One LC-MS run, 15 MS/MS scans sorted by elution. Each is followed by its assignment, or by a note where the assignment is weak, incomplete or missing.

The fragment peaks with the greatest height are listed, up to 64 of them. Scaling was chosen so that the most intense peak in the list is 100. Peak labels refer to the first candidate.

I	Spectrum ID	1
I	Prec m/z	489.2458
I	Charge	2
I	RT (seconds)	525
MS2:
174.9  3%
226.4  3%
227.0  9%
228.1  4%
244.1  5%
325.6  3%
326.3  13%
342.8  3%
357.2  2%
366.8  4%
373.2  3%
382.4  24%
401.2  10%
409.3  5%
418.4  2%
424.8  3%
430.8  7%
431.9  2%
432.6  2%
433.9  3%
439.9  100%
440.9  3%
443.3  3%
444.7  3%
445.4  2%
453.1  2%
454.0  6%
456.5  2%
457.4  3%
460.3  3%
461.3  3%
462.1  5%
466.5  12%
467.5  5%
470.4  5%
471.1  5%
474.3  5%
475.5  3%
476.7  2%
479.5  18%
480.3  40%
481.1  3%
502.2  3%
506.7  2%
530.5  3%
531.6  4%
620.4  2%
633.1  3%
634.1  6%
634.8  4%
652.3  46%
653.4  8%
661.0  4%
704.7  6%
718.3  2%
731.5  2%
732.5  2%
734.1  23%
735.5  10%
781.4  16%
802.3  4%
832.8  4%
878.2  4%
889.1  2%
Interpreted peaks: -
Likeliest peptide: no confident match

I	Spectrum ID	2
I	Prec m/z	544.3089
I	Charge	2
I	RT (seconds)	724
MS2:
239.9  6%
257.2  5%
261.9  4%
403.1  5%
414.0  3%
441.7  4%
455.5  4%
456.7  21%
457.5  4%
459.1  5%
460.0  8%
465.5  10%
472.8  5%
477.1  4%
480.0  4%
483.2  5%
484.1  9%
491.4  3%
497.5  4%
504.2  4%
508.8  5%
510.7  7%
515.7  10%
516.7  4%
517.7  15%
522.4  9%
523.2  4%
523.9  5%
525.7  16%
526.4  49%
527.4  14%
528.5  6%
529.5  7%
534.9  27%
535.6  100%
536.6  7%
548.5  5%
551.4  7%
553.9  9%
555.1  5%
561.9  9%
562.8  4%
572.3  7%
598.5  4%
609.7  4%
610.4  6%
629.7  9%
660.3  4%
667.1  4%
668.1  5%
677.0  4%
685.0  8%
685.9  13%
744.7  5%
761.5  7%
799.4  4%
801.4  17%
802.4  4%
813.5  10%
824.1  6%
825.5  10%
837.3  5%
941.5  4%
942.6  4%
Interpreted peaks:
y_2-H2O: 257.2
b_5: 459.1
y_8++: 465.5
y_9++: 515.7
precursor-H2O++: 535.6
b_6: 572.3
y_5: 629.7
y_7: 801.4
y_7 isotope: 802.4
b_8: 813.5
b_9: 941.5
Likeliest peptide: GTQGDLIKQK - 99%
Calculated mass: 1086.6033 Da
Share of listed intensity explained: 31%
Protein match: Adenylate kinase (adk, A0ABQ0E4Z5)
Residues: 14-23

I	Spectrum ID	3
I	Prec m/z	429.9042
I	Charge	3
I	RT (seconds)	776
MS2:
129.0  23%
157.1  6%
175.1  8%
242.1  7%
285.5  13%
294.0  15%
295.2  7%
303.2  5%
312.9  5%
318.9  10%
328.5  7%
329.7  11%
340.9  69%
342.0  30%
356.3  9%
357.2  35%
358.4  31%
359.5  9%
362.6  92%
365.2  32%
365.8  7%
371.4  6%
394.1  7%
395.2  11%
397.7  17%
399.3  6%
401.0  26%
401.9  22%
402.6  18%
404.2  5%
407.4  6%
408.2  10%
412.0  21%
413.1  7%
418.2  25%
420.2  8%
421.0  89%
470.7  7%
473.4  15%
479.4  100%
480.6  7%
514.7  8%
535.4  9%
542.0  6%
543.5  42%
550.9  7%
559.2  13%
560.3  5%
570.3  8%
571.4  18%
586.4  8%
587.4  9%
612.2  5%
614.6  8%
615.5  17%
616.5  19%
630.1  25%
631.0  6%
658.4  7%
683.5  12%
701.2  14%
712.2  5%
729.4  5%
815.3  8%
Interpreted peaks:
y_5++: 294.0
y_6++: 329.7
y_10+++: 362.6
y_7++: 365.2
y_11+++: 401.0
b_8++: 408.2
b_4-H2O: 412.0
y_4: 473.4
y_9++: 479.4
b_5-NH3: 542.0
y_10++: 543.5
b_5: 559.2
b_5 isotope: 560.3
y_5-NH3: 570.3
y_5: 587.4
b_6-H2O: 612.2
b_6: 630.1
b_6 isotope: 631.0
y_6: 658.4
b_7: 701.2
y_7: 729.4
b_8: 815.3
Likeliest peptide: SDKVEAANAVKR - 99%
Calculated mass: 1286.6943 Da
Share of listed intensity explained: 43%
Protein match: ABC transporter substrate-binding protein (Defa_13500, A0ABQ0E841)
Residues: 78-89

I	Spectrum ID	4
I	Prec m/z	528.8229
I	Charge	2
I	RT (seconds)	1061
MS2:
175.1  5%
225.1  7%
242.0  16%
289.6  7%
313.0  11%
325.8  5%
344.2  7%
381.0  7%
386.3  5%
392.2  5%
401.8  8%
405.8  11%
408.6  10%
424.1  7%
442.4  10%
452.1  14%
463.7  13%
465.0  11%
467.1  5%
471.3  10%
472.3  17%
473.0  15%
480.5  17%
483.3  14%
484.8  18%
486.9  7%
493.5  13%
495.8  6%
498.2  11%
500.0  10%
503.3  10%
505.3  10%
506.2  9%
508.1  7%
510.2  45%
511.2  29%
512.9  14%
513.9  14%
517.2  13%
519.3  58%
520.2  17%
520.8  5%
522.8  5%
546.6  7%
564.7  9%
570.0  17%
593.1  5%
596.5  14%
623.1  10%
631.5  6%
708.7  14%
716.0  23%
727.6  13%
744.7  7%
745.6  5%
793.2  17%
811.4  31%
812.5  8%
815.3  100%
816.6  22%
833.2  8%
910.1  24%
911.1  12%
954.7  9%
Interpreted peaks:
b_2-NH3: 225.1
b_2: 242.0
b_3: 313.0
y_8++: 472.3
y_4: 503.3
b_7: 811.4
b_7 isotope: 812.5
y_7: 815.3
Likeliest peptide: IQALQKEVK - 95%
Calculated mass: 1055.6339 Da
Share of listed intensity explained: 22%
Protein match: Zinc resistance-associated protein (Defa_17690, A0ABQ0E9H5)
Residues: 91-99

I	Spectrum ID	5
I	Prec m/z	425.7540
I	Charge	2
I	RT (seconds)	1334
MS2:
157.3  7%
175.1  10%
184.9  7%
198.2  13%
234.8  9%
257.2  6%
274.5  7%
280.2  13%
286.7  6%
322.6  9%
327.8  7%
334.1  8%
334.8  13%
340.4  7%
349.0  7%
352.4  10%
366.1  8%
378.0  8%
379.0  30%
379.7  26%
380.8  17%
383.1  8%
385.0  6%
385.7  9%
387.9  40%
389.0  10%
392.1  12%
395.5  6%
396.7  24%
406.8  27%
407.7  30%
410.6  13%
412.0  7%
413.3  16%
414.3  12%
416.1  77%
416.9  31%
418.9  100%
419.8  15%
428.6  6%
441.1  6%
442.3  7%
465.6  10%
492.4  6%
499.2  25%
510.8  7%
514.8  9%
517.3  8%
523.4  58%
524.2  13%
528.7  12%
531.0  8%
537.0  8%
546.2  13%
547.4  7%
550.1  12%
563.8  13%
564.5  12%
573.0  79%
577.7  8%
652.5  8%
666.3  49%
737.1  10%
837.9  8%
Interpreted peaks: -
Likeliest peptide: none found

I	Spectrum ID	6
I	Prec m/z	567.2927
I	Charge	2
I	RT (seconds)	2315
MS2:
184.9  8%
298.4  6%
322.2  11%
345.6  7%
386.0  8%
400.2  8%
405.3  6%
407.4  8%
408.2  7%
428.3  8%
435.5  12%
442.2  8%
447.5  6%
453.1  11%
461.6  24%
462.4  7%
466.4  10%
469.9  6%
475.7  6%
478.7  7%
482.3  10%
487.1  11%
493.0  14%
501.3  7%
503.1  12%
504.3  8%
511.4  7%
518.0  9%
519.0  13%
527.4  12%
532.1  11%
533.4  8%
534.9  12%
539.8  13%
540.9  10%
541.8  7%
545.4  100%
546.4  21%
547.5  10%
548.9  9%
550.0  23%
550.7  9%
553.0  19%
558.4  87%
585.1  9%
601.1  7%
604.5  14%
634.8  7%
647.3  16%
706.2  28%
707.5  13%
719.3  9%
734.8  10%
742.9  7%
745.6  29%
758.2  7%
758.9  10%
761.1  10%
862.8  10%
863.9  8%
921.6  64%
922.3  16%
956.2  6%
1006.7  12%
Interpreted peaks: -
Likeliest peptide: no peptide assigned

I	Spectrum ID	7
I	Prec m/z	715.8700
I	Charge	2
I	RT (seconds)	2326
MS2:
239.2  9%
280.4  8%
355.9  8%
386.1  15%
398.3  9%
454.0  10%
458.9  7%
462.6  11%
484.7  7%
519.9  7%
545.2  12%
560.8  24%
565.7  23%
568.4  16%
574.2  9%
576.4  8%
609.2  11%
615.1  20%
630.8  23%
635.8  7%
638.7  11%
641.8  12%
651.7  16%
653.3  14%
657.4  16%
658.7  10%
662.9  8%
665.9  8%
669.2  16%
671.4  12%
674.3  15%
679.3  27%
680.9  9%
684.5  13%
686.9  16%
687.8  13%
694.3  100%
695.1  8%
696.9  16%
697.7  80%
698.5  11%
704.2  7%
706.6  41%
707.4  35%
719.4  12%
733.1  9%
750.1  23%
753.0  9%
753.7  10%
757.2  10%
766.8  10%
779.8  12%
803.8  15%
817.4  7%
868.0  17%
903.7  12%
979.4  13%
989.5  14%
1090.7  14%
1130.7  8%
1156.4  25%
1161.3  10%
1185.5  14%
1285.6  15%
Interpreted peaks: -
Likeliest peptide: no reliable match

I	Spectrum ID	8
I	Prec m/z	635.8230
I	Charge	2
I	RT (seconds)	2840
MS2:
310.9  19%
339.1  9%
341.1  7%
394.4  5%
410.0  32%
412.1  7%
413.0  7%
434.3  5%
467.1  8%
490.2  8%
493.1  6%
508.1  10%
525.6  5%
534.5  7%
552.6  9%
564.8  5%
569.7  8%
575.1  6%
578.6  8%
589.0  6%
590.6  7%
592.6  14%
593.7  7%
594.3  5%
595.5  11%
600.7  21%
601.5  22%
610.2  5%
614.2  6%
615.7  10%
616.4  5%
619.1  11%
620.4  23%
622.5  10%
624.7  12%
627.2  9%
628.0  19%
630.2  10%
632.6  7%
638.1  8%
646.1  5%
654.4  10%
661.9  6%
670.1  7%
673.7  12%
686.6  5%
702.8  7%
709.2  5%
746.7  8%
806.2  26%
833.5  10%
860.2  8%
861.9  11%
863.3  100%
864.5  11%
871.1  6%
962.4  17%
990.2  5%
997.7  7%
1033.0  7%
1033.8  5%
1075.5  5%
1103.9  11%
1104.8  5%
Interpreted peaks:
b_4: 412.1
b_7-NH3: 709.2
Likeliest peptide: APNELNSLEQR - 50%

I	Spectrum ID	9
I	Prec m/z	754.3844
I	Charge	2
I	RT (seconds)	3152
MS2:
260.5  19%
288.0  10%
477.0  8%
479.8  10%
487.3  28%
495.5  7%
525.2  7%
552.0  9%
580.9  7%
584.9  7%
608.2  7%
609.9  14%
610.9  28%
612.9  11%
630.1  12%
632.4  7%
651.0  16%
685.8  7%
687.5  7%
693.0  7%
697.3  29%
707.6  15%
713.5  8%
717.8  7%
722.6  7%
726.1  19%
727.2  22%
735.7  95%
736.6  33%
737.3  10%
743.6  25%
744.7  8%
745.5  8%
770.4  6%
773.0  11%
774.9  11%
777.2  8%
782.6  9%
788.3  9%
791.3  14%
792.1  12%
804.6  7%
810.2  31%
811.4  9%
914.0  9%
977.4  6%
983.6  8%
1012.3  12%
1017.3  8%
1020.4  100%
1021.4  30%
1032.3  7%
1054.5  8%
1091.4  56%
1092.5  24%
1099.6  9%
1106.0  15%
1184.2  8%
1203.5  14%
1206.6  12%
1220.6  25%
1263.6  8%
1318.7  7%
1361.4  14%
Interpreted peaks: -
Likeliest peptide: no confident match

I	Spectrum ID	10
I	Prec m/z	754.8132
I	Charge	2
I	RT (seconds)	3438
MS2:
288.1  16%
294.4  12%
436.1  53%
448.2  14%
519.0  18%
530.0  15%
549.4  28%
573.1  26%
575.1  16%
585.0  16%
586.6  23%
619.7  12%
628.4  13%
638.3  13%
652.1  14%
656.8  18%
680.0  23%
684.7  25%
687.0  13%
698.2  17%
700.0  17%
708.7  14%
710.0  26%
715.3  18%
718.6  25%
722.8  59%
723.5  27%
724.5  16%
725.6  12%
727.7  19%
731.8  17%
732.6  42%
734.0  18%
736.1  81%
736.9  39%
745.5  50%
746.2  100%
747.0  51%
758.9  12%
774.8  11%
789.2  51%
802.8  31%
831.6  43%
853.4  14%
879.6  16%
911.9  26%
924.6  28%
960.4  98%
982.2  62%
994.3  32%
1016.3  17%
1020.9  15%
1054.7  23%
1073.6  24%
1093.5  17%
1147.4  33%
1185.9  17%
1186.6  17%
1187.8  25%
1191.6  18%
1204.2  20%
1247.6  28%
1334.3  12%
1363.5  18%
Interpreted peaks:
a_2: 294.4
b_3: 436.1
b_4: 549.4
precursor-H2O++: 746.2
y_7: 831.6
y_8: 960.4
y_9: 1073.6
b_10-NH3: 1186.6
y_10: 1187.8
Likeliest peptide: C[+71.0371]FNLESDDAHMR - 90%
Calculated mass: 1507.6184 Da
Share of listed intensity explained: 23%
Protein match: Uncharacterized protein (Defa_07350, A0ABQ0E6E5)
Residues: 112-123

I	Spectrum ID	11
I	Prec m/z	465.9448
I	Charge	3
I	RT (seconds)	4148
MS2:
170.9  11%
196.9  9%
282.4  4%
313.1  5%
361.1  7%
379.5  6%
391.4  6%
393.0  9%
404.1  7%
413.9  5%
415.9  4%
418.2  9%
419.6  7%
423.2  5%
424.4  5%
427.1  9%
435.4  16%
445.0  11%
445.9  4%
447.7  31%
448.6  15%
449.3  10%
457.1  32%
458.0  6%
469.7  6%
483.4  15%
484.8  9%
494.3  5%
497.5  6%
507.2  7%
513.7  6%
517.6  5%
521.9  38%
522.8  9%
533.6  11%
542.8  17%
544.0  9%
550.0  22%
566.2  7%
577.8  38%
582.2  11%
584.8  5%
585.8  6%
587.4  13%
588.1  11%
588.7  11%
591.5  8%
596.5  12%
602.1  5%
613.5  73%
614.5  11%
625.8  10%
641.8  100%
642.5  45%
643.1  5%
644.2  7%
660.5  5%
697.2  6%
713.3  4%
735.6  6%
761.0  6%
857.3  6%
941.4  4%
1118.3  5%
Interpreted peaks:
b_2: 170.9
b_4: 313.1
y_10-H2O++: 533.6
y_11++: 577.8
b_12-H2O++: 588.1
y_12++: 613.5
b_13++: 625.8
y_13++: 641.8
Likeliest peptide: IGAAVKPDDILVGK - 45%

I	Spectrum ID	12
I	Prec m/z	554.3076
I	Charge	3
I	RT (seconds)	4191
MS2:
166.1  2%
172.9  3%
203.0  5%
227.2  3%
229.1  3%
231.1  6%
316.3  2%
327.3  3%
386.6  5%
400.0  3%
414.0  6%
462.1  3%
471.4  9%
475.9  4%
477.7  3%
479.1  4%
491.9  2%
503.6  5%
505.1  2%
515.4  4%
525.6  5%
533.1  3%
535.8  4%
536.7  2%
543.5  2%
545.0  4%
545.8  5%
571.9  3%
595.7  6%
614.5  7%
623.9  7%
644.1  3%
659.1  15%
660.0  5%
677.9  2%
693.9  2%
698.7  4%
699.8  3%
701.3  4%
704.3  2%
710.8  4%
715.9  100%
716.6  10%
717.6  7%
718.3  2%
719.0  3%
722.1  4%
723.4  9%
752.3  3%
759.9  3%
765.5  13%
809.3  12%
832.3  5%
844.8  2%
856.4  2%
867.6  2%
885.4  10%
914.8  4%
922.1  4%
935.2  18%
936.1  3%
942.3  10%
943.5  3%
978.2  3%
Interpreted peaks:
b_2: 231.1
y_5: 471.4
y_11++: 623.9
y_13++: 715.9
y_14++: 765.5
Likeliest peptide: MVLAQKEYNIAGPVK - 99%
Calculated mass: 1659.9018 Da
Share of listed intensity explained: 33%
Protein match: Sulfate adenylyltransferase (sat, A0ABQ0EAQ0)
Residues: 159-173

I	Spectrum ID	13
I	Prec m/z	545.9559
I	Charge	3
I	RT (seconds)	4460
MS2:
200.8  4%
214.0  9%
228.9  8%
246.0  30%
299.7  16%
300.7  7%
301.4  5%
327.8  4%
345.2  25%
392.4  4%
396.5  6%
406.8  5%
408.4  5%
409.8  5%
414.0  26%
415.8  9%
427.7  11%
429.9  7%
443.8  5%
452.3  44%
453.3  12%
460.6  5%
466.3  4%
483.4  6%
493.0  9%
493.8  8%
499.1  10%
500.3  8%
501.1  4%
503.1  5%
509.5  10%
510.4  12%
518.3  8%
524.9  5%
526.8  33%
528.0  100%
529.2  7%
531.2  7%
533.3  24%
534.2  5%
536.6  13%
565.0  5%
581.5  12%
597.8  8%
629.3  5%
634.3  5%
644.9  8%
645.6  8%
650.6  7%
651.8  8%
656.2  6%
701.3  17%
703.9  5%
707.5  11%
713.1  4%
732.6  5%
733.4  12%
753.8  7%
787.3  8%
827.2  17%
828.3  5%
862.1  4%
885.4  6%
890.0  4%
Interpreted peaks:
b_8++: 415.8
y_9++: 452.3
b_13++: 629.3
b_6: 634.3
y_7: 707.5
b_7: 733.4
Likeliest peptide: TGKIFSVPVGDGVM[+15.9949]GR - 65%

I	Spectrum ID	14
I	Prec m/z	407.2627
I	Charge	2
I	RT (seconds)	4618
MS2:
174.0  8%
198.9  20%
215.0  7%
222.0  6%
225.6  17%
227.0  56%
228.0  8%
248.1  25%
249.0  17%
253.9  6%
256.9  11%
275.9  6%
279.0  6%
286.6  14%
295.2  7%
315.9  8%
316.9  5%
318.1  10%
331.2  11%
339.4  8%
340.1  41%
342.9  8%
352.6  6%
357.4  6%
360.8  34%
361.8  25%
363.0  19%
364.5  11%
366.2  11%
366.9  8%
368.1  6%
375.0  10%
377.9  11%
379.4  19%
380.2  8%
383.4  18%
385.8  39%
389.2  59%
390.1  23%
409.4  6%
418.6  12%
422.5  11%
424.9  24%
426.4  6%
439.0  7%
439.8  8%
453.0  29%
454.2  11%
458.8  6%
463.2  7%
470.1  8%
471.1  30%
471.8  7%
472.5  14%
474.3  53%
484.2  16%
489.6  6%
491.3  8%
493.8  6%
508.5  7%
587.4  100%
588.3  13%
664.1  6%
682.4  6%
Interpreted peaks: -
Likeliest peptide: no reliable match

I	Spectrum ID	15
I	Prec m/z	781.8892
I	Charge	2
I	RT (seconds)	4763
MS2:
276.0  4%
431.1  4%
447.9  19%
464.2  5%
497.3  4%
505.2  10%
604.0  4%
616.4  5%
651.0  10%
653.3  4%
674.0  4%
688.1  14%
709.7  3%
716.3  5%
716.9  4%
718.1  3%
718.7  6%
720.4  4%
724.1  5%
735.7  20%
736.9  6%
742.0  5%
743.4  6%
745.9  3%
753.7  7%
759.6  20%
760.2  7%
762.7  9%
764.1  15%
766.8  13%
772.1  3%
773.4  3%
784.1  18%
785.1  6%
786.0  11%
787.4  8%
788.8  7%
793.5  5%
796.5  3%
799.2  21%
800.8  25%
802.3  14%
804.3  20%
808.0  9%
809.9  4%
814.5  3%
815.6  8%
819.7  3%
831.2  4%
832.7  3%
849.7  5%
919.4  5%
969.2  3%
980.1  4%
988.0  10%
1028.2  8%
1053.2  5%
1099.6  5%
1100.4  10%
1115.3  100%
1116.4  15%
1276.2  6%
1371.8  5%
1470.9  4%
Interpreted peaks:
y_2: 276.0
b_4-NH3: 431.1
b_4: 447.9
y_4: 464.2
y_13++: 651.0
y_14++: 716.3
b_7-NH3: 742.0
b_8-NH3: 799.2
y_8: 804.3
y_9: 919.4
b_10: 1028.2
y_11: 1115.3
y_11 isotope: 1116.4
Likeliest peptide: MMGKPVDGLVAGMEK - 99%
Calculated mass: 1561.7666 Da
Share of listed intensity explained: 37%
Protein match: Cytochrome c domain-containing protein (Defa_08780, A0ABQ0E710)
Residues: 52-66

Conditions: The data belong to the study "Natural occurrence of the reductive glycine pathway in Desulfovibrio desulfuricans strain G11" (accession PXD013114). The sample analysed here came from Desulfovibrio falkowii. Tests whether Desulfovibrio desulfuricans strain G11 fixes CO2 through the reductive glycine pathway. Label-free proteomes of cells grown autotrophically (H2/CO2/sulphate) were compared with cells grown heterotrophically with added acetate (acetate/H2/CO2/sulphate), in biological replicates; only two heterotrophic runs are in this set. Conditions of this sample: strain: G11 (DSM 7057); material: cells; medium: heterotrophic (acetate/H2/CO2/sulphate); time: late exponential phase. The peptides come from proteins digested with trypsin. The peptide ions were fragmented by CID; the mass spectrometer was LTQ Orbitrap. Fragment masses are of low resolution, good to about 0.5 m/z.